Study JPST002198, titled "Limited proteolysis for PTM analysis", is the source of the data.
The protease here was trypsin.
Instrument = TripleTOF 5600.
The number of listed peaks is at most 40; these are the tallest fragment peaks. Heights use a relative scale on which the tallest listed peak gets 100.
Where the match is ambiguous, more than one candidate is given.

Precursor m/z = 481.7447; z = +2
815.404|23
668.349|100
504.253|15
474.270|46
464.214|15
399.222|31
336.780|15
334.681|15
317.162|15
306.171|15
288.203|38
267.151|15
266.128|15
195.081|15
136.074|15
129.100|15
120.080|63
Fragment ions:
m/z 120.080: Imm-F
m/z 267.151: a2
m/z 288.203: y2
m/z 306.171: y5++
m/z 334.681: y6++
m/z 474.270: y4
m/z 668.349: y6
m/z 815.404: y7
Peptide call: FFGHGELR
ID confidence: very strong
Calculated mass: 961.4770 Da
Mass error: -2.2 ppm
Explained intensity: 67%
Cleavages seen: 5 of 7
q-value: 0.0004
Source protein: Transcriptional regulator YqjI (yqjI, P64588)
Residues the ladder does not order: G5-E6, L7-R8